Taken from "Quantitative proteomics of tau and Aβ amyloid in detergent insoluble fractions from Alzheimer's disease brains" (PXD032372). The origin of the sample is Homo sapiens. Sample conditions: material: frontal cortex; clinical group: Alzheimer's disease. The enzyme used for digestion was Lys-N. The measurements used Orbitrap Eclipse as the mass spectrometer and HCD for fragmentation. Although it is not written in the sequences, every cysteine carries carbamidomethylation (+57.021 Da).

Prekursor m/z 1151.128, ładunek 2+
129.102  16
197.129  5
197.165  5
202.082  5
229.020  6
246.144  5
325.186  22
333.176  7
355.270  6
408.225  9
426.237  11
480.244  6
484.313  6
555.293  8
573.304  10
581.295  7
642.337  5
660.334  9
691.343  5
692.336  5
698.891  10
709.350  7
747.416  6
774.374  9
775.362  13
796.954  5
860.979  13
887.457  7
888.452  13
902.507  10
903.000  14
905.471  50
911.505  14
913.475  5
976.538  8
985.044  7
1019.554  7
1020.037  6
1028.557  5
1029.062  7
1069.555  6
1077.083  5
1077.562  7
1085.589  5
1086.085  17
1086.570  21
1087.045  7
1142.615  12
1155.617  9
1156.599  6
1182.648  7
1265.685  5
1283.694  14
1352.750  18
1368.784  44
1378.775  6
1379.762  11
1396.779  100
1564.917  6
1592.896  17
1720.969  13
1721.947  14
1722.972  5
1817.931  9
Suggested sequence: KLLEGEENRITIPVQTFSNL 0.99
Modifications: none; Elemental formula: C102H169N27O33; Monoisotopic mass: 2300.2376 Da; Share of listed intensity explained: 72%; Source protein: Glial fibrillary acidic protein (GFAP, P14136); Observed mass: 2300.241 Da
Annotation:
129.102  16 = ?
197.129  5 = internal-PV
197.165  5 = ?
202.082  5 = internal-SN
229.020  6 = ?
246.144  5 = y2
325.186  22 = internal-PVQ
333.176  7 = y3
355.270  6 = b3
408.225  9 = ?
426.237  11 = internal-PVQT
480.244  6 = y4
484.313  6 = b4
555.293  8 = ?
573.304  10 = internal-PVQTF
581.295  7 = y5
642.337  5 = ?
660.334  9 = internal-PVQTFS
691.343  5 = y6-H2O
692.336  5 = ?
698.891  10 = b12^2
709.350  7 = y6
747.416  6 = b13^2
774.374  9 = ?
775.362  13 = ?
796.954  5 = b14^2
860.979  13 = b15^2
887.457  7 = y8-H2O
888.452  13 = y8-NH3
902.507  10 = b16-H2O^2
903.000  14 = b16-NH3^2
905.471  50 = y8
911.505  14 = b16^2
913.475  5 = ?
976.538  8 = ?
985.044  7 = b17^2
1019.554  7 = b18-H2O^2
1020.037  6 = b18-NH3^2
1028.557  5 = b18^2
1029.062  7 = b18^2 13C
1069.555  6 = b9
1077.083  5 = ?
1077.562  7 = ?
1085.589  5 = ?
1086.085  17 = ?
1086.570  21 = ?
1087.045  7 = ?
1142.615  12 = prec-NH3^2
1155.617  9 = ?
1156.599  6 = ?
1182.648  7 = b10
1265.685  5 = b11-H2O
1283.694  14 = b11
1352.750  18 = ?
1368.784  44 = a12
1378.775  6 = b12-H2O
1379.762  11 = b12-NH3
1396.779  100 = b12
1564.917  6 = ?
1592.896  17 = b14
1720.969  13 = b15
1721.947  14 = ?
1722.972  5 = ?
1817.931  9 = y16